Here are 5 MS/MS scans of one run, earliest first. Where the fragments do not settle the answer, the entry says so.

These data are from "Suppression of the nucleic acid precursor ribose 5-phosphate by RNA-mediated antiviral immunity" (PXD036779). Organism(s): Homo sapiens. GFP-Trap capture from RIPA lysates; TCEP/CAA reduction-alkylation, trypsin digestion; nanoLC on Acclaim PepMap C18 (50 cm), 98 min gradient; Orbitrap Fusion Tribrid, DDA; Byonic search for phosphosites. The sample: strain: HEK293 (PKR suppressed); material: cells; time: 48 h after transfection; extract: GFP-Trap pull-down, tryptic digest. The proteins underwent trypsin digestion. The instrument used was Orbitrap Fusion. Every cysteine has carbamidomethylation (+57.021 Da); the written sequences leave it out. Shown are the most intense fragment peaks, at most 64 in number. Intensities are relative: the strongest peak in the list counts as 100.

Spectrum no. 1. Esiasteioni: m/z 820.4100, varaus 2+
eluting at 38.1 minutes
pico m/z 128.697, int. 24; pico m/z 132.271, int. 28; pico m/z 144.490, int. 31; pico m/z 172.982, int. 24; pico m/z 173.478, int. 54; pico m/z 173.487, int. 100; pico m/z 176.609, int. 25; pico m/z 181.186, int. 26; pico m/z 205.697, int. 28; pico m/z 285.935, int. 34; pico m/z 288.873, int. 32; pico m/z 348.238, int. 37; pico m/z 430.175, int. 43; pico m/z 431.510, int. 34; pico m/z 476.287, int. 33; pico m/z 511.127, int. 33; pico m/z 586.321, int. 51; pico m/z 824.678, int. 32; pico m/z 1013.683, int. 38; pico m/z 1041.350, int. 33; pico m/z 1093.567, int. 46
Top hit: SCSLVLEHQPDNIK
Conf.: toss-up
Not ruled out: none in contention
Assignments:
430.175,b4-H2O
586.321,y5
1093.567,y9

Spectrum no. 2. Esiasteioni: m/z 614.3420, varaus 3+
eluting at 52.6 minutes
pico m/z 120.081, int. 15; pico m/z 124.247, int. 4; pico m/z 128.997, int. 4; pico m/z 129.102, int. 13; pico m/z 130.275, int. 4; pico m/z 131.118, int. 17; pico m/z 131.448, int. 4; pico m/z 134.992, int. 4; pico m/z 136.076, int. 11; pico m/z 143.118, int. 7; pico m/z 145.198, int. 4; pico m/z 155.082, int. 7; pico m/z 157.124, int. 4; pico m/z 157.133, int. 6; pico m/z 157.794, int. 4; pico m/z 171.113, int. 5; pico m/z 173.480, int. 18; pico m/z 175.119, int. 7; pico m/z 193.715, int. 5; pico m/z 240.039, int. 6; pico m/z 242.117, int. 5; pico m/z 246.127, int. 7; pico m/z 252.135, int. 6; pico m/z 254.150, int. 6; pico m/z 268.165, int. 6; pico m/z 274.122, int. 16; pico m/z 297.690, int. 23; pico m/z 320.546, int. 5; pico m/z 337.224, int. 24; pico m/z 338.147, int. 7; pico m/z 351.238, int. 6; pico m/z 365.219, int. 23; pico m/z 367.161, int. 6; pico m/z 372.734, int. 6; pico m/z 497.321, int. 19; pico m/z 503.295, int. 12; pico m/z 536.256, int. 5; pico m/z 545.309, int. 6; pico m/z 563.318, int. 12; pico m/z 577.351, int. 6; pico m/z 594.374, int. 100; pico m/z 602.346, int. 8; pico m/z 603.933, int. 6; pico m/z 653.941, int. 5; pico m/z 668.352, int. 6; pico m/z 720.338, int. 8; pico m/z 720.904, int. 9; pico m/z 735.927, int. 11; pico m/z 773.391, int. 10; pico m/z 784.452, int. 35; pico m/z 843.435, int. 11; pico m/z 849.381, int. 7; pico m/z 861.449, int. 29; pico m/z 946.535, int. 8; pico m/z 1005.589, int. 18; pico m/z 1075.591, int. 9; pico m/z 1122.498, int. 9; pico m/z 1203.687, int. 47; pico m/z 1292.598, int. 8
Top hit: LCPPGIPTPGSGLPPPRK
Conf.: very likely
Not ruled out: none in contention
Assignments:
129.102,y1-H2O
143.118,int GI-CO
155.082,int PG
171.113,int GI
246.127,a2
252.135,int PPG
268.165,int PGI
274.122,b2
297.690,y5^2
365.219,int PPGI
497.321,y4
503.295,y10^2
545.309,y11-NH3^2
563.318,int PPGIPT
577.351,y5-NH3
594.374,y5
602.346,y12^2
735.927,y15^2
784.452,y16^2
1005.589,y10
1203.687,y12

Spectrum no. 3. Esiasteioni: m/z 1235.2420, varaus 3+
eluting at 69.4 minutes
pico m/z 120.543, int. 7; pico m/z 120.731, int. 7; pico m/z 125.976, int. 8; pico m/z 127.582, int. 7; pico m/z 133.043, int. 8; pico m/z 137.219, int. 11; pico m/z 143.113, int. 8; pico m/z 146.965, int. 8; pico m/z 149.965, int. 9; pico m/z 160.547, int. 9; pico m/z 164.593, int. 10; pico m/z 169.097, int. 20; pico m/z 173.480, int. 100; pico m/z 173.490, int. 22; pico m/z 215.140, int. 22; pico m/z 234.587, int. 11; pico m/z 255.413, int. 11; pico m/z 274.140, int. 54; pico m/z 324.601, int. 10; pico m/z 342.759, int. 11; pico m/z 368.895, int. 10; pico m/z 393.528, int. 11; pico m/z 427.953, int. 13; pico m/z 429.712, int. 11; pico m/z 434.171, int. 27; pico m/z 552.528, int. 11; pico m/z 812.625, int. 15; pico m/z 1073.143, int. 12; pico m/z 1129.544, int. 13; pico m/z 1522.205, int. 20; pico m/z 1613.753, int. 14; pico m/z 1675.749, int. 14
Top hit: EILGTAQSVGCNVDGRHPHDIIDDINSGAVECPAS
Conf.: toss-up
Not ruled out: none in contention
Assignments:
133.043,imm(C(cam))
215.140,a2
274.140,y3
434.171,y4
1675.749,y16

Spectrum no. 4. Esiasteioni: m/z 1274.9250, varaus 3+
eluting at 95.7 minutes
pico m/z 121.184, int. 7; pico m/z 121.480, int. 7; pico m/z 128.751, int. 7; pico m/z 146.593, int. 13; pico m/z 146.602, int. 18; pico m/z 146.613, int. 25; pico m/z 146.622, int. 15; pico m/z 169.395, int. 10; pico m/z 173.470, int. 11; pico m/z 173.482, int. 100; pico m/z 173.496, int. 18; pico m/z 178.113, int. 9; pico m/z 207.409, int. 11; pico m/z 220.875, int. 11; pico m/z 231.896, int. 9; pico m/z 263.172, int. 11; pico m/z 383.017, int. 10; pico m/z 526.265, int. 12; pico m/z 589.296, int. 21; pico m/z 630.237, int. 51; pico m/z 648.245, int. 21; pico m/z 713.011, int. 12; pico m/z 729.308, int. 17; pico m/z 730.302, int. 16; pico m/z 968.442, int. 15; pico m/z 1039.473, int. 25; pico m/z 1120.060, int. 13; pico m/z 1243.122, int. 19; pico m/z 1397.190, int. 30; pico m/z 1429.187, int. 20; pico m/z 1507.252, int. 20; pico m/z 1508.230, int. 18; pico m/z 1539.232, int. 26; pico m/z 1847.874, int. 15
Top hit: (pyro)-QFCQTVGYPCVVRPSYVLSGAAM(ox)NVAYTDGDLER
Conf.: toss-up
Not ruled out: none in contention
Assignments:
589.296,y5
630.237,b5-H2O
648.245,b5
729.308,b6-H2O
968.442,y8
1039.473,y9
1847.874,y33-NH3^2

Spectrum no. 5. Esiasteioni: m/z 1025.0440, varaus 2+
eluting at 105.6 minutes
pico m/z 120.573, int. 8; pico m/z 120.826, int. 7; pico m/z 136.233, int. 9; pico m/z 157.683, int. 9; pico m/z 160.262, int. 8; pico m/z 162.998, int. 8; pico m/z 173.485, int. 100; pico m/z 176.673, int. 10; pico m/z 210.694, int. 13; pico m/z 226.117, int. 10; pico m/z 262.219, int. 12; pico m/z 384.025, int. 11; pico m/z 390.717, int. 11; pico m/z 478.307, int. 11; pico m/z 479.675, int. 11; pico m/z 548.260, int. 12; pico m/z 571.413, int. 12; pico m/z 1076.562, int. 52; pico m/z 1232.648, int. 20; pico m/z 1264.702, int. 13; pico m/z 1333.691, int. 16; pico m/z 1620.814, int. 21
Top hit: VILQDFTGVPAVVDFAAMR
Conf.: toss-up
Not ruled out: none in contention
Assignments:
1076.562,y10
1232.648,y12
1333.691,y13